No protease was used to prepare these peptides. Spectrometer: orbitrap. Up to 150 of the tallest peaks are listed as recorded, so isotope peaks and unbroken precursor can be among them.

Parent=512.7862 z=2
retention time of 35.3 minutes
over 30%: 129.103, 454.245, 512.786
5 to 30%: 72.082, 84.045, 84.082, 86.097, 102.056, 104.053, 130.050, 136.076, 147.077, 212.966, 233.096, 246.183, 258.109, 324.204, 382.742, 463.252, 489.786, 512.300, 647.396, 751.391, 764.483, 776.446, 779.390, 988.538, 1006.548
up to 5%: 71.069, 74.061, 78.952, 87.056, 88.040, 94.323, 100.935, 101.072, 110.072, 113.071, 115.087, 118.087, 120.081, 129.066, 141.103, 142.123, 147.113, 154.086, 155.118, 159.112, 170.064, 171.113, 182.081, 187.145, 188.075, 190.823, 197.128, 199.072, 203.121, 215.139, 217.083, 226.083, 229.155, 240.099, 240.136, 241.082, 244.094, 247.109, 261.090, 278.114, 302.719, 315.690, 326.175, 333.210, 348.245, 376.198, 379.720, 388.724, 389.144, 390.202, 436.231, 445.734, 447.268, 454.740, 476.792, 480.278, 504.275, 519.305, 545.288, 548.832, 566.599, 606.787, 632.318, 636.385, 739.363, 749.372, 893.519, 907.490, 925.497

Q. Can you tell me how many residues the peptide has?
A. 8 residues in total.

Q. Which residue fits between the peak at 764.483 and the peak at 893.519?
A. Subtraction gives 129.036, which matches the residue mass of glutamate (E) (129.043).

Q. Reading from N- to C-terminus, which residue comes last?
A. Valine, V.

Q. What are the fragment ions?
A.
y1: 118.087
y2: 246.183
y4: 480.278
y5: 636.385
y6: 764.483
y6^2: 382.742
y7: 893.519
y7^2: 447.268
b2: 261.090
b4: 545.288
b5: 632.318
b6: 779.390
b6^2: 390.202
b7: 907.490
b7^2: 454.245
y2-NH3: 229.155
y4-NH3: 463.252
b7-NH3^2: 445.734
a2: 233.096
a6: 751.391
precursor-NH3^2: 504.275
precursor^2: 512.786
internal-KRSF: 519.305
immonium V: 72.082
immonium E-H2O: 84.045
immonium K-NH3: 84.082
immonium E: 102.056
immonium M: 104.053
immonium F: 120.081

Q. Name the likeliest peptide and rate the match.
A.
1. MEKRSFKV, probability 99%

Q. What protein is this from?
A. Abasic site processing protein HMCES (HMCES, Q96FZ2), residues 103 to 110.

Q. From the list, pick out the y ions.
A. y1, y2, y4, y5, y6 and y7.

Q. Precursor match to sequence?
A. The m/z calculates to 512.7840, so the error is +4.2 ppm.

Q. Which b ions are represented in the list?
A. b2, b4, b5, b6 and b7.